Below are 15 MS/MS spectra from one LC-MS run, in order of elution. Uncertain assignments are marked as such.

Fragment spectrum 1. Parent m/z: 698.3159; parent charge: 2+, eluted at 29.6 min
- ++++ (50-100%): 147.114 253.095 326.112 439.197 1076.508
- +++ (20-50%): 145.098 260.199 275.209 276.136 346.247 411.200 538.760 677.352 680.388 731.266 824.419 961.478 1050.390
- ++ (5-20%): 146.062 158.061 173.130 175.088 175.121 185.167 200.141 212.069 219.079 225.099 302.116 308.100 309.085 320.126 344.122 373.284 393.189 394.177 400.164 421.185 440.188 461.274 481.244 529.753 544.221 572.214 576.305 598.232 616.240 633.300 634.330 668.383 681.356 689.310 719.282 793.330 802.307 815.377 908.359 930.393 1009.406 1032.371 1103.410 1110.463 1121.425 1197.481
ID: TW(diox)DHFTDDAKK (90%)
Theoretical neutral mass: 1394.6103 Da
Labelled peaks:
147.114 → y1
275.209 → y2
302.116 → b2-H2O
320.126 → b2
346.247 → y3
400.164 → internal DHF
461.274 → y4
481.244 → y8^2
529.753 → y9-H2O^2
538.760 → y9^2
544.221 → a4
572.214 → b4
576.305 → y5
677.352 → y6
689.310 → precursor-H2O^2
719.282 → b5
824.419 → y7
961.478 → y8
1032.371 → b8-H2O
1050.390 → b8
1076.508 → y9
1103.410 → b9-H2O
1121.425 → b9

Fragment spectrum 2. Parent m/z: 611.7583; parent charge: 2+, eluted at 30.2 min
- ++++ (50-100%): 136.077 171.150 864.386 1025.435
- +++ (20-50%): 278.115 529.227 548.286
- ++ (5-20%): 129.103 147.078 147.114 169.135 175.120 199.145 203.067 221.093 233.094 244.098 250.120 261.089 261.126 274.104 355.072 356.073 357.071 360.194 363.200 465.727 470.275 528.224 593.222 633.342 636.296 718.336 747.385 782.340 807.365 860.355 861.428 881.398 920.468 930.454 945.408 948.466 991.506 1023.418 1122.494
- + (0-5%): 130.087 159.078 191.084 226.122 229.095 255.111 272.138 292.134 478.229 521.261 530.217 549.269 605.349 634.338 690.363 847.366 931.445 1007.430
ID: YNYGAETNM(diox)K (40%); anything else (60%)
Labelled peaks:
129.103 → y1-H2O
130.087 → y1-NH3
136.077 → Imm-Y
147.114 → y1
250.120 → a2
261.089 → b2-NH3
278.115 → b2
292.134 → y2-H2O
782.340 → y7
945.408 → y8

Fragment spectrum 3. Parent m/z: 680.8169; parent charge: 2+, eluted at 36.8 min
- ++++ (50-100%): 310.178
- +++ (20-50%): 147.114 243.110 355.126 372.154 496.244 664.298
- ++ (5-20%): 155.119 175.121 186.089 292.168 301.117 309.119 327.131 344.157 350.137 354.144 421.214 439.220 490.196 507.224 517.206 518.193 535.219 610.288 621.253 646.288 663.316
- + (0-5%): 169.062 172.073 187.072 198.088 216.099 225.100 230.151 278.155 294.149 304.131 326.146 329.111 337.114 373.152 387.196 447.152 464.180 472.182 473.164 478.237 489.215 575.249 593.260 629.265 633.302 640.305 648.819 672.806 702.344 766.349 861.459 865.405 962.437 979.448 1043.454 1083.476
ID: no peptide assigned

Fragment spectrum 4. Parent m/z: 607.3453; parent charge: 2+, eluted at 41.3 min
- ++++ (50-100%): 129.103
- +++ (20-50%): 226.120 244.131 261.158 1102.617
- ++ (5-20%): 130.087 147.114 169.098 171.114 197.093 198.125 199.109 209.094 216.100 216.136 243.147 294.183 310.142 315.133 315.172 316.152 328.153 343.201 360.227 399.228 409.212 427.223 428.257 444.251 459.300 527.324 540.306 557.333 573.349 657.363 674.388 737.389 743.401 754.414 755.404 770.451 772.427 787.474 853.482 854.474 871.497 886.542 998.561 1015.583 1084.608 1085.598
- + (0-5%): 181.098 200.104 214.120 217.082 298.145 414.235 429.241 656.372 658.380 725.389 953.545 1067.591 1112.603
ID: not identified

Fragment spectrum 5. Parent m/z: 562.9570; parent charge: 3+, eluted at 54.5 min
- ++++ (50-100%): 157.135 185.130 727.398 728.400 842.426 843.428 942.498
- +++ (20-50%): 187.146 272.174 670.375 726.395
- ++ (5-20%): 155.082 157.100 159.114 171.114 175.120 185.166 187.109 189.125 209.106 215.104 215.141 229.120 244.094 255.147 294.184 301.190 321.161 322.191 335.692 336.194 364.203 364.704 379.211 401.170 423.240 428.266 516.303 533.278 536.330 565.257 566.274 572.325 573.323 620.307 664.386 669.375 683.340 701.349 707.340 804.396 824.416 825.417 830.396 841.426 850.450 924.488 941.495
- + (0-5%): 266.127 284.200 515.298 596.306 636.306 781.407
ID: unidentified

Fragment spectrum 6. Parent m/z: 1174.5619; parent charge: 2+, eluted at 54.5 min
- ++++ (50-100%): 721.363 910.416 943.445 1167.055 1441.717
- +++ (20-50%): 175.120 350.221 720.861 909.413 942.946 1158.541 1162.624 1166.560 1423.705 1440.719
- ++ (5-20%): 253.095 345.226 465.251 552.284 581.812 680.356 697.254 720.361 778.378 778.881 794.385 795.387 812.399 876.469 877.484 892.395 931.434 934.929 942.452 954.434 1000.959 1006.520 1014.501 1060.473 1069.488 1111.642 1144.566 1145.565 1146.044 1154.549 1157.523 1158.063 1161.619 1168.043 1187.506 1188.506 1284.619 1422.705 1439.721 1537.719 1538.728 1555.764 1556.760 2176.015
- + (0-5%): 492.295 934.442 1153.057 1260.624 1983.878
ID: VIHDSQNN(deam)YDREQQQGLFR (99%)
Theoretical neutral mass: 2347.0941 Da
Labelled peaks:
175.120 → y1
350.221 → b3
465.251 → b4
492.295 → y4
552.284 → b5
720.361 → y11^2
794.385 → b7
876.469 → y7
892.395 → b8-NH3
909.413 → b8
910.416 → b8 iso1
942.452 → y15^2
1161.619 → y9
1187.506 → b10
1439.721 → y11
1537.719 → y12-NH3
1538.728 → y12-NH3 iso1

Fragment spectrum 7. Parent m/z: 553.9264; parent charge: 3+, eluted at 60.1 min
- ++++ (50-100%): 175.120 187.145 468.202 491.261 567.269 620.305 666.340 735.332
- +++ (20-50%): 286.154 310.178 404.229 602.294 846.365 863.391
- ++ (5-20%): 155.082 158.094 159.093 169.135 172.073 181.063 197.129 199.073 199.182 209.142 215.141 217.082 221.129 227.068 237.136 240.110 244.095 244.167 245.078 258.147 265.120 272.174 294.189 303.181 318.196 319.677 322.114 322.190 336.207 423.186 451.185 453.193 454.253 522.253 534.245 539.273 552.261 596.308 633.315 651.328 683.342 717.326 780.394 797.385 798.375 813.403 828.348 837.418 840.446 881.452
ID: (cam)-SWHVVMQDESTQR (55%); SWH(cam)VVMQDESTQR (15%); anything else (30%)
Labelled peaks for the first candidate:
158.094 → y1-NH3
159.093 → Imm-W
175.120 → y1
199.073 → internal ES-H2O
209.142 → internal HV-CO
217.082 → internal ES
227.068 → internal DE-H2O
237.136 → internal HV
244.095 → internal QD
245.078 → internal DE
286.154 → y2-NH3
303.181 → y2
336.207 → internal HVV
404.229 → y3
468.202 → b3
491.261 → y4
539.273 → a4
567.269 → b4
602.294 → y5-H2O
620.305 → y5
666.340 → b5
717.326 → y6-H2O
735.332 → y6
797.385 → b6
846.365 → y7-NH3
863.391 → y7

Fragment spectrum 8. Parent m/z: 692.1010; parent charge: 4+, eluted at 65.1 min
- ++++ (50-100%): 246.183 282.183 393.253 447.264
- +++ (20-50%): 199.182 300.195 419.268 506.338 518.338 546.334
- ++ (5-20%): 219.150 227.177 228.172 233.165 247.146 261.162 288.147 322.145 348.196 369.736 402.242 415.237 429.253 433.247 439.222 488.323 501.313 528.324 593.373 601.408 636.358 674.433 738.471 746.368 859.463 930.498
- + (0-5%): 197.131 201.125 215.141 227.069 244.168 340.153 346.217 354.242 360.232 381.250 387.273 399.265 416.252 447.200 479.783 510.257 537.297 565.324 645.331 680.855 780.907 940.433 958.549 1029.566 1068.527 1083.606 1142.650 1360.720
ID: K(cam)HQYPVEEHTVATDDGYHLTVLR (20%); KH(cam)QYPVEEHTVATDDGYHLTVLR (15%); anything else (65%)
Labelled peaks for the first candidate:
369.736 → y6^2
387.273 → y3
479.783 → y8^2
488.323 → y4
537.297 → y9^2
601.408 → y5
645.331 → y11^2
680.855 → y12^2
738.471 → y6
780.907 → y14^2
958.549 → y8
1068.527 → b8
1360.720 → y12

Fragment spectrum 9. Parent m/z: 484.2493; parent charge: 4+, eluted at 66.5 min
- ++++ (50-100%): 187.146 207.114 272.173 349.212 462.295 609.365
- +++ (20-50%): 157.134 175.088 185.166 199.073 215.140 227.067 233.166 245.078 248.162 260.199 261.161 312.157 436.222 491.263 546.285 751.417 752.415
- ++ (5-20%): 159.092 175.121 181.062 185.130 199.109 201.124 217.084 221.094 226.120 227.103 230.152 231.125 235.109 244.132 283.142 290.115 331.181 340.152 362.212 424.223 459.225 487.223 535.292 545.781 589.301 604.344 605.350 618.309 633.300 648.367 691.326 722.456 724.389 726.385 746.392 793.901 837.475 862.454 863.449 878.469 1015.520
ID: IAYGDGVDKHTELVSW(ox)K (40%); anything else (60%)
Labelled peaks:
157.134 → a2
159.092 → Imm-W
185.130 → b2
331.181 → y2-H2O
436.222 → y3
535.292 → y4
793.901 → y14^2
878.469 → y7
1015.520 → y8

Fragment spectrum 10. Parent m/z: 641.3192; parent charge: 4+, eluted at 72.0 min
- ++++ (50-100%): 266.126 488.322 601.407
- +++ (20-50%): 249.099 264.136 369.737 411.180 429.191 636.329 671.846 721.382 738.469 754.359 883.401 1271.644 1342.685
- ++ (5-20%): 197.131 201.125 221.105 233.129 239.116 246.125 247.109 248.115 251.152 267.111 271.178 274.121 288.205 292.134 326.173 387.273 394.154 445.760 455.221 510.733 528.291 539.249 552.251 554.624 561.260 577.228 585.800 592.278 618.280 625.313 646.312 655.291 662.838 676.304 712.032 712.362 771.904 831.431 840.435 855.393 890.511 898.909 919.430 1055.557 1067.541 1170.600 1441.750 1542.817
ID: HQYPVEEHTVATDD(-h2o)GYHLTVLR (85%); anything else (15%)
Theoretical neutral mass: 2561.2299 Da
Labelled peaks:
197.131 → internal PV
201.125 → internal TV
221.105 → internal HT-H2O
239.116 → internal HT
248.115 → b2-H2O
249.099 → b2-NH3
251.152 → internal HL
264.136 → internal QY-CO
266.126 → b2
267.111 → internal EH
271.178 → y2-NH3
288.205 → y2
292.134 → internal QY
326.173 → internal PVE
369.737 → y6^2
387.273 → y3
411.180 → b3-H2O
429.191 → b3
488.322 → y4
510.733 → b8^2
528.291 → y9^2
552.251 → b9-H2O^2
561.260 → b9^2
585.800 → y10^2
592.278 → internal PVEEH
601.407 → y5
625.313 → b5
636.329 → y11^2
646.312 → b11^2
662.838 → y12-H2O^2
671.846 → y12^2
712.032 → y19^3
712.362 → y19^3 iso1
721.382 → y13^2
738.469 → y6
754.359 → b6
771.904 → y14^2
831.431 → y15-H2O^2
840.435 → y15^2
883.401 → b7
1067.541 → y19^2
1170.600 → y10
1271.644 → y11
1342.685 → y12
1441.750 → y13

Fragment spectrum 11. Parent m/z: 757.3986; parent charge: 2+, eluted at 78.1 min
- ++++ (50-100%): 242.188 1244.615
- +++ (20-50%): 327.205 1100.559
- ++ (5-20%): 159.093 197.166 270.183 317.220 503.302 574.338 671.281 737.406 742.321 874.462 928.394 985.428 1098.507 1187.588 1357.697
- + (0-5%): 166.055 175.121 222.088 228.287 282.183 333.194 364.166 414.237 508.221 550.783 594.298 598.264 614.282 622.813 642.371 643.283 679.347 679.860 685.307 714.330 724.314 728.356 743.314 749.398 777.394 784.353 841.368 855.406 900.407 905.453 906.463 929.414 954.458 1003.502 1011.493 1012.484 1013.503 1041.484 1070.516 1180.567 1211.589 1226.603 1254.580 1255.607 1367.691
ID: (cam)-VIGSPEHYAWGIK (65%); anything else (35%)
Labelled peaks:
159.093 → Imm-W
242.188 → a2
270.183 → b2
317.220 → y3
327.205 → b3
364.166 → internal PEH
414.237 → b4
503.302 → y4
550.783 → y9^2
574.338 → y5
594.298 → y10^2
598.264 → internal PEHYA
622.813 → y11^2
679.347 → y12^2
737.406 → y6
749.398 → a7
777.394 → b7
874.462 → y7
1003.502 → y8
1011.493 → b9
1100.559 → y9
1187.588 → y10
1226.603 → y11-H2O
1244.615 → y11
1357.697 → y12
1367.691 → b12

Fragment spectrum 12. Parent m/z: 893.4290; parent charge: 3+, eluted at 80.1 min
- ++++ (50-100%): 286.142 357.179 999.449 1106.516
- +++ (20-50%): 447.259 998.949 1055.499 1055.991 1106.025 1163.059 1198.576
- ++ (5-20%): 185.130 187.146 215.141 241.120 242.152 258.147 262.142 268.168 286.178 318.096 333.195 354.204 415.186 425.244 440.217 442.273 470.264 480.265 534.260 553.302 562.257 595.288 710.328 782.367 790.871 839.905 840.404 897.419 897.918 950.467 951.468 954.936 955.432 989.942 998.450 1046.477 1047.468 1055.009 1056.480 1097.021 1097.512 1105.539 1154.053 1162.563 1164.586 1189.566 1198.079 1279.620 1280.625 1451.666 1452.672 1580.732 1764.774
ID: DGLALTLSNDVQGDDGR(cit)PAYGDGKDK (35%); anything else (65%)
Labelled peaks:
242.152 → internal GLA
258.147 → a3
262.142 → y2
268.168 → internal ALT-H2O
286.142 → b3
286.178 → internal ALT
357.179 → b4
442.273 → a5
447.259 → y4
470.264 → b5
553.302 → b6-H2O
782.367 → y7
950.467 → y9

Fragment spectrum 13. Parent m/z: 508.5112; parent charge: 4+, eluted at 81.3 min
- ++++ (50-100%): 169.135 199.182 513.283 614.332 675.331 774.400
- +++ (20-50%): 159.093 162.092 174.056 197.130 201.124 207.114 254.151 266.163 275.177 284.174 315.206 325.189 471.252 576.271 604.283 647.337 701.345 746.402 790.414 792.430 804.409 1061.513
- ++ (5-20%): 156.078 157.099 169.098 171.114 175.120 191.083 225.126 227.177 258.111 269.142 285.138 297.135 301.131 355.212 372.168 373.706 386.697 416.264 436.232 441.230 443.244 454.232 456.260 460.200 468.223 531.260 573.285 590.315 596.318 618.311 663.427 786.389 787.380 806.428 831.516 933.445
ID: VAYHFGVPVGAEW(kyn)TGTAHK (90%)
Theoretical neutral mass: 2030.0010 Da
Labelled peaks:
159.093 → Imm-W
171.114 → b2
254.151 → internal GVP
258.111 → internal GAE
266.163 → y2-H2O
284.174 → y2
325.189 → internal PVGA
355.212 → y3
372.168 → internal AYH
436.232 → b8^2
441.230 → internal HFGV
454.232 → internal PVGAE
456.260 → y4
513.283 → y5
531.260 → y10^2
590.315 → a5
596.318 → y6-H2O
614.332 → y6
618.311 → b5
647.337 → a6
675.331 → b6
746.402 → a7
774.400 → b7
786.389 → y7-H2O
787.380 → y7-NH3
804.409 → y7
933.445 → y8
1061.513 → y10

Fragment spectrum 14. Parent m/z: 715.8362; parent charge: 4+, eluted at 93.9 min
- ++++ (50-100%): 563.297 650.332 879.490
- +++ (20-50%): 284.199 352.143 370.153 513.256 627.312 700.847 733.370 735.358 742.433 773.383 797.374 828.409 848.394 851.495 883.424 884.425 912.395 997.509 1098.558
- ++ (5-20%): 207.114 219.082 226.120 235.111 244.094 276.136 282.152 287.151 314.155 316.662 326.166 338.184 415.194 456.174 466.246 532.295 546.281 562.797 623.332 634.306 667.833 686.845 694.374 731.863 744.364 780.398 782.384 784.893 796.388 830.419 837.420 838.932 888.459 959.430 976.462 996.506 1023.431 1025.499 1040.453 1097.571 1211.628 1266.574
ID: AIVMAHAPD(-h2o)HVEFSVSFQDM(ox)SPQYR (85%); anything else (15%)
Theoretical neutral mass: 2859.3109 Da
Labelled peaks:
207.114 → internal FS-CO
226.120 → internal PQ
235.111 → internal FS
244.094 → internal QD
276.136 → internal FQ
282.152 → y4^2
284.199 → b3
316.662 → y5-H2O^2
338.184 → y2
466.246 → y3
513.256 → b10^2
563.297 → y4
623.332 → b6
627.312 → b12^2
650.332 → y5
694.374 → b7
700.847 → b13^2
733.370 → y6-CH4SO
735.358 → b14-H2O^2
744.364 → b14^2
784.893 → b15-H2O^2
828.409 → b16-H2O^2
837.420 → b16^2
848.394 → y7-CH4SO
912.395 → y7
997.509 → a10
1023.431 → y8-NH3
1025.499 → b10
1040.453 → y8

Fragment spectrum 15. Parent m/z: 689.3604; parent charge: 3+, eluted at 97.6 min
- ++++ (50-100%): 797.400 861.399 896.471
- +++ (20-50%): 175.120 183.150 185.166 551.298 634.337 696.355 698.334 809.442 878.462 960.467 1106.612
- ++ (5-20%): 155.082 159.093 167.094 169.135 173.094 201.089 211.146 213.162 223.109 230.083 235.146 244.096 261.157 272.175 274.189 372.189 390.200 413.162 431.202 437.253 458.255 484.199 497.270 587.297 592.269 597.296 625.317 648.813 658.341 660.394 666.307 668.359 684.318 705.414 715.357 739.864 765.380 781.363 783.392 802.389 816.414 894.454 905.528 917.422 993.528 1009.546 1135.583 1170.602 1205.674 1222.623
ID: IVSMH(cam)ALSPIVYM(ox)NYVR (60%); IVSM(cam)HALSPIVYM(ox)NYVR (10%); anything else (30%)
Labelled peaks for the first candidate:
175.120 → y1
183.150 → internal PI-CO
185.166 → a2
211.146 → internal PI
213.162 → b2
274.189 → y2
413.162 → internal SMH(cam)
431.202 → y6^2
437.253 → y3
484.199 → internal SMH(cam)A
497.270 → b9^2
551.298 → y4
625.317 → b5
634.337 → y5-CH4SO
668.359 → a6
696.355 → b6
698.334 → y5
797.400 → y6-CH4SO
809.442 → b7
861.399 → y6
878.462 → b8-H2O
896.471 → b8
960.467 → y7
993.528 → b9
1106.612 → b10
1170.602 → y9
1205.674 → b11

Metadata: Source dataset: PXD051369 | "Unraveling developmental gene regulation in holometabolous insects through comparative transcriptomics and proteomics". This one is from Bombyx mori. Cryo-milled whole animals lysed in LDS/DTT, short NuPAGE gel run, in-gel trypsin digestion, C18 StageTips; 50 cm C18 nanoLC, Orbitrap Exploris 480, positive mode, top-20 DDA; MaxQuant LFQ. The sample: material: whole animal; time: egg, freshly laid (white); stage: egg. Proteolysis: trypsin. Fragmentation: HCD; instrument: Orbitrap Exploris 480.